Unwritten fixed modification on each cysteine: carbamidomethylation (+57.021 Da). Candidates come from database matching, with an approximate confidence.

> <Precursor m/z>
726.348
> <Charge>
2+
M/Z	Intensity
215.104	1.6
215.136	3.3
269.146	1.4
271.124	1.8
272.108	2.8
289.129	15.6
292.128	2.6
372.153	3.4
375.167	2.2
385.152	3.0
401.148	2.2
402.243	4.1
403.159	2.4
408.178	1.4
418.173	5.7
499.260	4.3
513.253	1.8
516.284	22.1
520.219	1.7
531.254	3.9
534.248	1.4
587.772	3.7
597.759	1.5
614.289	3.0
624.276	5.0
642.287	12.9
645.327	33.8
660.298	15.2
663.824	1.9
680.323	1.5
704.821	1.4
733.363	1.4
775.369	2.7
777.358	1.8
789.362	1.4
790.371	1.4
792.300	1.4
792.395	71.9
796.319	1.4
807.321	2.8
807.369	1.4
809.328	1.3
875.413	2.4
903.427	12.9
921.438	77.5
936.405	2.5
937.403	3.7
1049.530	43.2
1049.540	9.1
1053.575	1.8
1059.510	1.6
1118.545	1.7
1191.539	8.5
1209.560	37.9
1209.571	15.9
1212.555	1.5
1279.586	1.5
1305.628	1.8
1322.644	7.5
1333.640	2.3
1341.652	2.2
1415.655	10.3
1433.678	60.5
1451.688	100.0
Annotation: y3 402.243, y4 516.284, y5 645.327, y6 792.395, y7 921.438, y8 1049.540, y9 1209.571, y10 1322.644, b3 403.159, b4 531.254, b5 660.298, b6 807.369, b7 936.405, y4-NH3 499.260, y6-NH3 775.369, y7-H2O 903.427, y9-H2O 1191.539, y10-NH3 1305.628, b3-H2O 385.152, b4-H2O 513.253, b5-H2O 642.287, b6-H2O 789.362, a2 215.136, a3 375.167, p 1451.688, int(CK) 289.129, int(CKE) 418.173
Best hit: ELCKEFENQVR
ID confidence: 99%
Modifications: only the fixed ones; Chemical formula: C61H98N18O21S; Calculated monoisotopic mass: 1450.6875 Da; Share of listed intensity explained: 67%; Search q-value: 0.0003; Organism: Mus musculus; Stretches of unproven order: Q9-R11

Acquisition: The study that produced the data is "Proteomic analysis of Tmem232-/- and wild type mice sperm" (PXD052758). The analysed material came from Mus musculus. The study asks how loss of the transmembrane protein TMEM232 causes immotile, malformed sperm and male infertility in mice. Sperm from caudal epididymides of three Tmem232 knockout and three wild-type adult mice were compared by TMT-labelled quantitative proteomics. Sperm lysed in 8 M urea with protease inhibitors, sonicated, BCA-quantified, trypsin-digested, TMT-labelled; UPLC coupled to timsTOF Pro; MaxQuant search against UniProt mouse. Sample conditions: material: sperm from caudal epididymis; time: 8 weeks old; multiplexed genotypes: Tmem232 knockout and wild type. The proteins were cleaved with trypsin. The mass spectrometer used for acquisition was timsTOF Pro. Fragment peaks have been charge-reduced to 1+ wherever their charge could be determined.